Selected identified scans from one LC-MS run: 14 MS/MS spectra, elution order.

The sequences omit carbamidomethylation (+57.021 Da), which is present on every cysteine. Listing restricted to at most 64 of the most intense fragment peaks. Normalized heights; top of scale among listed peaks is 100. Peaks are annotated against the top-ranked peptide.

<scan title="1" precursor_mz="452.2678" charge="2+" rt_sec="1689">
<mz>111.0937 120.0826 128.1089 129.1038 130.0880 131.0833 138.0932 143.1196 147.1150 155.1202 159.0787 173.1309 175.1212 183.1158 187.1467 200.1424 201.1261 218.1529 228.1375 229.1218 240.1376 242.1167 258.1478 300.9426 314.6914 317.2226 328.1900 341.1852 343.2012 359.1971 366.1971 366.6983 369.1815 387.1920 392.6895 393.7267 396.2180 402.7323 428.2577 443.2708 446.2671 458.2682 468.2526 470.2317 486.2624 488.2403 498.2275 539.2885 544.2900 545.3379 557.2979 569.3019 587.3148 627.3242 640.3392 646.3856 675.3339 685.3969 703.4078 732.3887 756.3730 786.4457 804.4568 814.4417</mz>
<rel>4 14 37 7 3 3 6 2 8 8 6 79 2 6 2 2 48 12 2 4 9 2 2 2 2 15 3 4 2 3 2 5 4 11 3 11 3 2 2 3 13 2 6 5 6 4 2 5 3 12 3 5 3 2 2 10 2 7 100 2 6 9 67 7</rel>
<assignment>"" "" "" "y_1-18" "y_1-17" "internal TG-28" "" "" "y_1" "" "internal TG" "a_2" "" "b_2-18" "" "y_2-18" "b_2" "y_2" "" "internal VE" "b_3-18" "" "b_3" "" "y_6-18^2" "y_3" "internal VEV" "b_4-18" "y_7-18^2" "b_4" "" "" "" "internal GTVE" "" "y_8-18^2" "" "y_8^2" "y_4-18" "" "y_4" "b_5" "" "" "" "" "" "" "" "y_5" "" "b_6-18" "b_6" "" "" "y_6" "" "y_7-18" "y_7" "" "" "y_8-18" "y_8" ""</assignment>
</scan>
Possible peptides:
1. VTGTVEVAK, near certain

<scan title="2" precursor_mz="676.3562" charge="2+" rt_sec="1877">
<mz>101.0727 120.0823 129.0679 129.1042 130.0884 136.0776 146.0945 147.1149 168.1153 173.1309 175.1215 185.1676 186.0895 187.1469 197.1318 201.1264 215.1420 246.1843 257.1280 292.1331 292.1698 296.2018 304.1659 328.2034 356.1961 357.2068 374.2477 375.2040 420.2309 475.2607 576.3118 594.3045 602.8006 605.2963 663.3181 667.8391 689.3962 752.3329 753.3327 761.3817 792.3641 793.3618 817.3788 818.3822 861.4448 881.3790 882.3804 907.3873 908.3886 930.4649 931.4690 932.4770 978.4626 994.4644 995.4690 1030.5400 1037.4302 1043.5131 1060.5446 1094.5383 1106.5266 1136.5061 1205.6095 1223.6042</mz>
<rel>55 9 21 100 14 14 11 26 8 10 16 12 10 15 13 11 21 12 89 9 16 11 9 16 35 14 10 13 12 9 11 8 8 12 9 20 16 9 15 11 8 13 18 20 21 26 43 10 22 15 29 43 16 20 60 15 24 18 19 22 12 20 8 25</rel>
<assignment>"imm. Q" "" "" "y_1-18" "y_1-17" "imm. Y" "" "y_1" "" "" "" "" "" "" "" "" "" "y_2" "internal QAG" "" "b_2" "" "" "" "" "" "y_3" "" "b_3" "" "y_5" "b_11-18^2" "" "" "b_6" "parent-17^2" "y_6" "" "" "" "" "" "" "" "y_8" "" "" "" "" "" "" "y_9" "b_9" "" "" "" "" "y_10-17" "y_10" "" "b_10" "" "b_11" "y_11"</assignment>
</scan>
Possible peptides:
1. KYQAGDLSDQVK, near certain

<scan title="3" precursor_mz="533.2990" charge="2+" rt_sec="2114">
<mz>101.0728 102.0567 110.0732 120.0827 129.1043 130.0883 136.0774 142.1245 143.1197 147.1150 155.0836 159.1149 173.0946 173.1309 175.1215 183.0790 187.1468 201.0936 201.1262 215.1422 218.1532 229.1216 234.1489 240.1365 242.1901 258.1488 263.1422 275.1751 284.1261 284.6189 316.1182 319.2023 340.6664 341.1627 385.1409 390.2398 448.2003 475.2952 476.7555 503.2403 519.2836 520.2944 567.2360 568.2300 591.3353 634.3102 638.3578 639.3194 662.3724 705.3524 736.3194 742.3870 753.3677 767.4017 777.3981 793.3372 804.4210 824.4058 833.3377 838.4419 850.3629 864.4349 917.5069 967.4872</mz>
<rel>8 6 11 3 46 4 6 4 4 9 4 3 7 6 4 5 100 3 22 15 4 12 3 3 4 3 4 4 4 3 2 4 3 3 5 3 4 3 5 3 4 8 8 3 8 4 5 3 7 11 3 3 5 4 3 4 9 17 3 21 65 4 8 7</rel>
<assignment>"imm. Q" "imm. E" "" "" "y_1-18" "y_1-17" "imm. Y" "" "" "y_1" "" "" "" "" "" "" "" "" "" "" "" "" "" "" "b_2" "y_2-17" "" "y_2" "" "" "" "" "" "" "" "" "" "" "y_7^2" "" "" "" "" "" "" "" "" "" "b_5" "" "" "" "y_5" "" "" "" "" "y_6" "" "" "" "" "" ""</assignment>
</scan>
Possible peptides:
1. LKAWYEQK, very likely

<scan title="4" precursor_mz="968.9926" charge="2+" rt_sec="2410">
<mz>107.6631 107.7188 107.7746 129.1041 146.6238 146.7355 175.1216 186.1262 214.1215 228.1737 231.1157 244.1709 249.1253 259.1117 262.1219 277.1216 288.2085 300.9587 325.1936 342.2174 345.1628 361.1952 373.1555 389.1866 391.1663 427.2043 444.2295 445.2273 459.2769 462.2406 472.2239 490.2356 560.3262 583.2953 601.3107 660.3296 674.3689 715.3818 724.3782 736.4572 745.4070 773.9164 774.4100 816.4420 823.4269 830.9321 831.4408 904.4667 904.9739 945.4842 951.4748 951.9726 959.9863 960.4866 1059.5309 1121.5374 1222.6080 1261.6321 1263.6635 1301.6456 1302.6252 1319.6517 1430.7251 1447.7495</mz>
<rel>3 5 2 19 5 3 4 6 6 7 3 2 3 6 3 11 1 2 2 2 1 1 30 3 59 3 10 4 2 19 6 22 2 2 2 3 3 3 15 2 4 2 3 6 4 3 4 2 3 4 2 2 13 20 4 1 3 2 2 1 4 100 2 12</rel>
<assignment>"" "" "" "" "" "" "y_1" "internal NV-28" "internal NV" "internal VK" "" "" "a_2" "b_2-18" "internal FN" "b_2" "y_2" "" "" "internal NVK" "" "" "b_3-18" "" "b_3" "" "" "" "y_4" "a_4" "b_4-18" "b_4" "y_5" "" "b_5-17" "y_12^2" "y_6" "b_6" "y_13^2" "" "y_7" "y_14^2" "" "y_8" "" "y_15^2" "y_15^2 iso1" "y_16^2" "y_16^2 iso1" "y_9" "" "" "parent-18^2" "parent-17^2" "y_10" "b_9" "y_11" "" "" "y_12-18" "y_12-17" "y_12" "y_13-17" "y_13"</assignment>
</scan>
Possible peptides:
1. EFNVKPYNEAANTGNLR, near certain

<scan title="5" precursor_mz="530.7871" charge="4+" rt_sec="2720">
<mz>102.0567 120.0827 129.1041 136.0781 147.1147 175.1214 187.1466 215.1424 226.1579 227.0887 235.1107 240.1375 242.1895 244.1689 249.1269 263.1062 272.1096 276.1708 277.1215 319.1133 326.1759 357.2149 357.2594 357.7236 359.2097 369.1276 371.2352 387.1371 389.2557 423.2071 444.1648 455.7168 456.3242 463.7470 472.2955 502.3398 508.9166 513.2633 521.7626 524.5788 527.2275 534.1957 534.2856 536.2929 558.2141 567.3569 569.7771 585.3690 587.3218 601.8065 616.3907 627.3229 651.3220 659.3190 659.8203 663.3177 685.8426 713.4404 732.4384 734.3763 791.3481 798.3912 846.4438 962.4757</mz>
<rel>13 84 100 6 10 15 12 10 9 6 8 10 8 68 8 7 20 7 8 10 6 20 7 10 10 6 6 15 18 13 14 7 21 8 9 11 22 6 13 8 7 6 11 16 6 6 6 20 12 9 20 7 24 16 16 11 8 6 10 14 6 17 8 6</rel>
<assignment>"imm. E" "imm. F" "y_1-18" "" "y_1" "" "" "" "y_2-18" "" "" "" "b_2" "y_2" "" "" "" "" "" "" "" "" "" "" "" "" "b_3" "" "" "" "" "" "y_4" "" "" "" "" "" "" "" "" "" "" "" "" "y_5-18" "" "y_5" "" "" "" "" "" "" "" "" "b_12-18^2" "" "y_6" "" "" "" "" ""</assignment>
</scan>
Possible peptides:
1. LKEINKMEEDGTFEVLPK, very likely

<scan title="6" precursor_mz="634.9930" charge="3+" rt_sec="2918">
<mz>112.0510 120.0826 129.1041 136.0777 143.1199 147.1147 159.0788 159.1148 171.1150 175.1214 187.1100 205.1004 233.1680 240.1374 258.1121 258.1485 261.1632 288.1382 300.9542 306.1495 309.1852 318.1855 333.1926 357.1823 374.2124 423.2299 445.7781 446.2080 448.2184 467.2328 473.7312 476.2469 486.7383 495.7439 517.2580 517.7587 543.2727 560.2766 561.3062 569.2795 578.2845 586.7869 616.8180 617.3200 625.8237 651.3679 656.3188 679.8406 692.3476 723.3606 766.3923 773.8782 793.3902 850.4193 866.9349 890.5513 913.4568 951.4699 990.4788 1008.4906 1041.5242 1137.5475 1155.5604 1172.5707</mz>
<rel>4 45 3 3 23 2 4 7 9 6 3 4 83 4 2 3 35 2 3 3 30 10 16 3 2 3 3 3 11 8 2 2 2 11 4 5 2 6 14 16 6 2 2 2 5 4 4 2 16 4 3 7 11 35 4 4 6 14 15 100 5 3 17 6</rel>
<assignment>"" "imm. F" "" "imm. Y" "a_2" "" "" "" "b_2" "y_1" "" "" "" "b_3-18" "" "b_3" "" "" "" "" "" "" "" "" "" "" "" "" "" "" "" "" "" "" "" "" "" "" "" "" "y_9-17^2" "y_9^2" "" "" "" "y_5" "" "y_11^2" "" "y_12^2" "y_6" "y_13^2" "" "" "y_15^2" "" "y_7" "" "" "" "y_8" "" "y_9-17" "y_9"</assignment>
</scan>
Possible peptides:
1. GISVTSSVMQFDYQGKR, near certain
Likely interfering peptide: IFGTGTMLDSAR, charge 2, m/z 634.83; its peaks: 261.1632 (b_2), 318.1855 (b_3), 333.1926 (y_3), 448.2184 (y_4), 561.3062 (y_5), 692.3476 (y_6), 850.4193 (y_8), 951.4699 (y_9), 1008.4906 (y_10)

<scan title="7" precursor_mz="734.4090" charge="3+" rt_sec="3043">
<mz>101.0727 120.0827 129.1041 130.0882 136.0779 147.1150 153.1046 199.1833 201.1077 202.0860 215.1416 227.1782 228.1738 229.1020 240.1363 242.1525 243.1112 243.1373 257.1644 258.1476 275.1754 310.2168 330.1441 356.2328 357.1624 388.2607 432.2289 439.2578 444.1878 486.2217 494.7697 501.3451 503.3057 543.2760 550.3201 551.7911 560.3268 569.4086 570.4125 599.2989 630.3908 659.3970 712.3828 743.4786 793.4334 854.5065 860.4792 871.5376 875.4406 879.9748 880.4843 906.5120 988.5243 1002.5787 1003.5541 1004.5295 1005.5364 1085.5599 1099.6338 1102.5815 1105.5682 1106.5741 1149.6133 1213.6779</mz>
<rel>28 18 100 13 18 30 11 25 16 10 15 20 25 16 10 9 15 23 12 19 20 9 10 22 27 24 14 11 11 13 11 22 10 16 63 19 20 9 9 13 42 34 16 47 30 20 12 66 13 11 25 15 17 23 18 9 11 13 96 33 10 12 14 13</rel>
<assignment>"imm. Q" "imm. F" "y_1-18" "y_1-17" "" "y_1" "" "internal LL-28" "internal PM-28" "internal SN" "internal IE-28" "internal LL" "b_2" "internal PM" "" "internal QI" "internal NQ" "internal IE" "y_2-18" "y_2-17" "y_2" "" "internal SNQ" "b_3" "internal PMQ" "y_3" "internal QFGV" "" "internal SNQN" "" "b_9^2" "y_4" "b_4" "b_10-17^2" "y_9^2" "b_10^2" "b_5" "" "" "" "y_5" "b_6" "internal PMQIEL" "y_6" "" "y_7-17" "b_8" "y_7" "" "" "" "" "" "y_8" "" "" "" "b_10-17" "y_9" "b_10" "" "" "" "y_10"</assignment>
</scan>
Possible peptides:
1. VKQFGVSNQNPMQIELLQK, near certain

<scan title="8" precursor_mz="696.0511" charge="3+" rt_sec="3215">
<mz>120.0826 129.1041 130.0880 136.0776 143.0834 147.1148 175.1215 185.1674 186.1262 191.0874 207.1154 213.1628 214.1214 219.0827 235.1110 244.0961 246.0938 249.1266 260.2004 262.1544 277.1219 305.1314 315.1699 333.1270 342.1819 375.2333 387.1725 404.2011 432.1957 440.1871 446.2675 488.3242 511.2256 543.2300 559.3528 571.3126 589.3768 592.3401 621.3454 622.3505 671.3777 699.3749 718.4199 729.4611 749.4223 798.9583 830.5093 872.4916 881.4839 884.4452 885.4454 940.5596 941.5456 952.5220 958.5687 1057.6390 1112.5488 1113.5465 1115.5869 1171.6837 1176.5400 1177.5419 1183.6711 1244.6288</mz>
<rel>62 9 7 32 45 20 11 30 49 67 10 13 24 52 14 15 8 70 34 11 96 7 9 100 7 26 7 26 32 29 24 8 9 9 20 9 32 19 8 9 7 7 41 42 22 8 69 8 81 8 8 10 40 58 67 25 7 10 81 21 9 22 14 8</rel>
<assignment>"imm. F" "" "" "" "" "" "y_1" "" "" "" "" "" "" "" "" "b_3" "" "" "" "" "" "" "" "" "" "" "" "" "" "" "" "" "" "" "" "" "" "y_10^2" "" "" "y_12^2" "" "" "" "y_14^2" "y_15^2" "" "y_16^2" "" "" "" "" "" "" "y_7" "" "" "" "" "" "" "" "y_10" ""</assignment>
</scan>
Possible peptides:
1. GADVFVGVSAPGALKQEWVR, very likely
Likely interfering peptide: SMNVQTGLLADIK, charge 2, m/z 695.38; its peaks: 147.1148 (y_1), 219.0827 (b_2), 260.2004 (y_2), 333.1270 (b_3), 432.1957 (b_4), 446.2675 (y_4), 559.3528 (y_5), 729.4611 (y_7), 830.5093 (y_8), 1057.6390 (y_10), 1171.6837 (y_11)

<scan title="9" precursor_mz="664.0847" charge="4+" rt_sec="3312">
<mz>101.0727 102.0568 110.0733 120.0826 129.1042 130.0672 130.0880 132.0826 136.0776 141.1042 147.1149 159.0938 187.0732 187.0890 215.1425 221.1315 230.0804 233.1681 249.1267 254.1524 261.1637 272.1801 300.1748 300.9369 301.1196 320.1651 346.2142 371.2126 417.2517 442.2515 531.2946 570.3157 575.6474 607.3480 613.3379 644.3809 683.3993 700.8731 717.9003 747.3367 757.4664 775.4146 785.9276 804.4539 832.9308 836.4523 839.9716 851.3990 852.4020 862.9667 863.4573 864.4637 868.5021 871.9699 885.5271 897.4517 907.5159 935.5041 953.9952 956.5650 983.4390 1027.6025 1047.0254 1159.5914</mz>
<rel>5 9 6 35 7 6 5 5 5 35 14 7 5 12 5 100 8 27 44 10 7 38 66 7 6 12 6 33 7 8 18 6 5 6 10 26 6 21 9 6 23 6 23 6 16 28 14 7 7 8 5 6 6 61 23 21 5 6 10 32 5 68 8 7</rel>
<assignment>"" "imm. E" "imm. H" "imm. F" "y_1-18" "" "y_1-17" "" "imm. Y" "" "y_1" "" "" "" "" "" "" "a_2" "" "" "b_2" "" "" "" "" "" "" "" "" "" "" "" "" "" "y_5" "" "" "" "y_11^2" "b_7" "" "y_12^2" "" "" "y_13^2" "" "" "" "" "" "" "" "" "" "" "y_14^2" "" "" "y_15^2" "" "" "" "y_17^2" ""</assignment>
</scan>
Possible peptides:
1. FINDAGEIEDDYRIEFISEHLK, very likely
Likely interfering peptide: LWAAQLINAAQK, charge 2, m/z 663.89; its peaks: 300.1748 (b_2), 346.2142 (y_3), 371.2126 (b_3), 417.2517 (y_4), 442.2515 (b_4), 531.2946 (y_5), 570.3157 (b_5), 644.3809 (y_6), 683.3993 (b_6), 757.4664 (y_7), 885.5271 (y_8), 956.5650 (y_9), 1027.6025 (y_10)

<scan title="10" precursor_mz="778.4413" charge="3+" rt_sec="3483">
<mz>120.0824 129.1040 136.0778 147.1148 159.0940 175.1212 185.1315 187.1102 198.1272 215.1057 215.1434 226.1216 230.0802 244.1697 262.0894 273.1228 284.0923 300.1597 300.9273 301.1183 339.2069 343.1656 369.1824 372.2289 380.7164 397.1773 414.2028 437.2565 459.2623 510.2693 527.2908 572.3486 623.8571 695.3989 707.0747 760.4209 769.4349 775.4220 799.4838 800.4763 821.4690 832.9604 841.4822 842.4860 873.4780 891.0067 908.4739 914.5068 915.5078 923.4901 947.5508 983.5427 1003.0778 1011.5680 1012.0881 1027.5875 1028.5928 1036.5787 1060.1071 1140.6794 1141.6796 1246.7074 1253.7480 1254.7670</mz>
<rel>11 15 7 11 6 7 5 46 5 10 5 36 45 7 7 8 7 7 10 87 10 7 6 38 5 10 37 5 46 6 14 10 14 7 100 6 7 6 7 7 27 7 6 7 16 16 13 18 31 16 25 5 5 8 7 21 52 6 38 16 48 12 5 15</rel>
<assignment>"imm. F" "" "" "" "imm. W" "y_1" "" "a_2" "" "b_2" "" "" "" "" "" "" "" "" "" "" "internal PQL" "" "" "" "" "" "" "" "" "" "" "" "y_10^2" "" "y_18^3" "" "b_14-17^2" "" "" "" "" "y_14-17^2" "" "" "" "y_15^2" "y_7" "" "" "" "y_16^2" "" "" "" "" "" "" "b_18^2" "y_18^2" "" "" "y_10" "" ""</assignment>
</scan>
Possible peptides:
1. DVPQLVQHGLPLKEAFLWSR, very likely

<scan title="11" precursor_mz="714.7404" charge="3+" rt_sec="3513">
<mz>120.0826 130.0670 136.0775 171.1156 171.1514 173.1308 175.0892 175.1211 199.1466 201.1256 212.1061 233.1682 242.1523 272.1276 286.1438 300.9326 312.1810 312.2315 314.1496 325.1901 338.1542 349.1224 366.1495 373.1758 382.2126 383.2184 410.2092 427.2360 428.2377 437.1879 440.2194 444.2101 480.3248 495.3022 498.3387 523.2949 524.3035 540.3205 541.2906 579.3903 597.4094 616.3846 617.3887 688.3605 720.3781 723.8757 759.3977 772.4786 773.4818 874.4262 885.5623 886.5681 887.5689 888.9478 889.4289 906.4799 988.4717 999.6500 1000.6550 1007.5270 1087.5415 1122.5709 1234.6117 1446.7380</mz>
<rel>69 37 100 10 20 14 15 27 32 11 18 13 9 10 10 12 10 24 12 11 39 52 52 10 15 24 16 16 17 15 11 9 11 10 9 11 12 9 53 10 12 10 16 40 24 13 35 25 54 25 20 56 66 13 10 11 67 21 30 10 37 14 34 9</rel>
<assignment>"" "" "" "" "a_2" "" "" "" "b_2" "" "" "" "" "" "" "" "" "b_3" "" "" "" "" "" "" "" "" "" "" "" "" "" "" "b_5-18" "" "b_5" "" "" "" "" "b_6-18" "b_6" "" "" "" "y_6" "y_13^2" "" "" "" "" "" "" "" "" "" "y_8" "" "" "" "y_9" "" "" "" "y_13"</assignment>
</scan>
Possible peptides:
1. VVLVSVVPNIDTSVCAIQTK, very likely

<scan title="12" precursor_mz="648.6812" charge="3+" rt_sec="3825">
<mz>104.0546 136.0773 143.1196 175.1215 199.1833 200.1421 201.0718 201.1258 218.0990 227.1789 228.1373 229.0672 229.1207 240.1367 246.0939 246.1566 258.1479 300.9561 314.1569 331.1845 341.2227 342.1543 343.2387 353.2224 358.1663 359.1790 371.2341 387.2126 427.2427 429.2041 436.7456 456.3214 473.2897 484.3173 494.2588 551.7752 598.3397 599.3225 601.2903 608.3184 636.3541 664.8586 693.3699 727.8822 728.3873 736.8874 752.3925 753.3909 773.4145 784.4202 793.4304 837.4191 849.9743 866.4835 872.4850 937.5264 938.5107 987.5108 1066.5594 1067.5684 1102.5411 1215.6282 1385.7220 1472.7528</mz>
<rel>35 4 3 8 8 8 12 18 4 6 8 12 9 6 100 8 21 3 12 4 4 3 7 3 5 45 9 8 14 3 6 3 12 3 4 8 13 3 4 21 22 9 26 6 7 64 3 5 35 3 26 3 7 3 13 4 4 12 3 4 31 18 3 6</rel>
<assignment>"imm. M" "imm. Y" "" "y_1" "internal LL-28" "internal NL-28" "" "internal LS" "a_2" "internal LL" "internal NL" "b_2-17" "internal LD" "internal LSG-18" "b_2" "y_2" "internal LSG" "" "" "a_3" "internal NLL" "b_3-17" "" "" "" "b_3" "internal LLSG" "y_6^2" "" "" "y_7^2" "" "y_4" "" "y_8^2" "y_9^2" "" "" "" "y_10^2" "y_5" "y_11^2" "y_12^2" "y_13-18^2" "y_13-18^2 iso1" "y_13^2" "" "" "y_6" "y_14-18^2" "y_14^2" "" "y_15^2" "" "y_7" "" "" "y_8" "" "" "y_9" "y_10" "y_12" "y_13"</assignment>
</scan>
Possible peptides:
1. MNLLSGLLDDVHYNIAR, near certain

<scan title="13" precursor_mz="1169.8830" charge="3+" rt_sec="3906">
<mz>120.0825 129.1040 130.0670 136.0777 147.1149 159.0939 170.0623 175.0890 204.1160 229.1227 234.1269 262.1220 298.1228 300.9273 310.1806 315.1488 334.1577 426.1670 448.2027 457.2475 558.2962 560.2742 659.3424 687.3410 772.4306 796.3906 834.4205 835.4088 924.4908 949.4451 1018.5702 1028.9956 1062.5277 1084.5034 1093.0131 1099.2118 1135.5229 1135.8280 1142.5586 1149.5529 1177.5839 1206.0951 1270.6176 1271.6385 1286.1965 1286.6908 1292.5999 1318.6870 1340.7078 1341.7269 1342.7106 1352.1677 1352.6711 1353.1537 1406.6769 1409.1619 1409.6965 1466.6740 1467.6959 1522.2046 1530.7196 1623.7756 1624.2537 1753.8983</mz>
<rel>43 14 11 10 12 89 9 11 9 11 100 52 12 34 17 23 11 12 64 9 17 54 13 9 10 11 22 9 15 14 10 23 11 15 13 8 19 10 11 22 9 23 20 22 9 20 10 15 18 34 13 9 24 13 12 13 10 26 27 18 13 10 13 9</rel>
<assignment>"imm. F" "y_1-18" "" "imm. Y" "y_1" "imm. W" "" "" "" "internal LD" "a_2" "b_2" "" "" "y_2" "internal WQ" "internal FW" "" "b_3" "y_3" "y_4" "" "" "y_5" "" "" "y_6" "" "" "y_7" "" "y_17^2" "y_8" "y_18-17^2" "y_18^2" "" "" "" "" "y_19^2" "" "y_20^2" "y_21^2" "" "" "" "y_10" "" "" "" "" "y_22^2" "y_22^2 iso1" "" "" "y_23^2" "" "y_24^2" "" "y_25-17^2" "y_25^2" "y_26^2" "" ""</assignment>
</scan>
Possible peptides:
1. NFWQDNYELLQSYSEGKLDDIDFETFYK, near certain

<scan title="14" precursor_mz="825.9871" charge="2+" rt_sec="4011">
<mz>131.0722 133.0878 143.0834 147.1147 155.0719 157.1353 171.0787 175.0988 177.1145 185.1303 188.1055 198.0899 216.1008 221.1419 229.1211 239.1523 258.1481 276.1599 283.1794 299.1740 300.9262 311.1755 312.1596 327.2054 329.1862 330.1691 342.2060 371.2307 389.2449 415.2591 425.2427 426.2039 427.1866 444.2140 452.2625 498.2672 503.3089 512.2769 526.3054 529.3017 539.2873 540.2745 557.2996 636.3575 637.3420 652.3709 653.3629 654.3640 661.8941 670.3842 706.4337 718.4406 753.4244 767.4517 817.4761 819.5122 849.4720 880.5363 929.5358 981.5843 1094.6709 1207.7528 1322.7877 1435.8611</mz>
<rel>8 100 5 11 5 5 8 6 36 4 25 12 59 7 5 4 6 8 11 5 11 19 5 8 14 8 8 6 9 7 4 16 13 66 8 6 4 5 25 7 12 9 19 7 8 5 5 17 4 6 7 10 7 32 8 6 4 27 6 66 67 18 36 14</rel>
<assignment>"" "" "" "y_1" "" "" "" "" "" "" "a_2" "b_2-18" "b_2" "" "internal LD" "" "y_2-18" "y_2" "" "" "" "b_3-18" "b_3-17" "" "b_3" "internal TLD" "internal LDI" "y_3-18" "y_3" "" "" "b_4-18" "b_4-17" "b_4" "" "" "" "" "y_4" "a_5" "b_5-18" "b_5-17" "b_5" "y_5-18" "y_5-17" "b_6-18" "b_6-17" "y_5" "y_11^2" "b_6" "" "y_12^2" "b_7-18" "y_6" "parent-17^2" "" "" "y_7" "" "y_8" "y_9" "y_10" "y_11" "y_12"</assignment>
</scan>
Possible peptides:
1. NTLDILTLLQHLEK, near certain

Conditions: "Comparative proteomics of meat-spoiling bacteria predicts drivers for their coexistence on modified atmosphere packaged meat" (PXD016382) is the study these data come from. Conditions of this sample: material: bacterial cells; medium: meat simulation medium; time: exponential growth phase. The protein sample was treated with trypsin for digestion. Fragmentation was carried out by HCD, with Q Exactive HF-X as the instrument.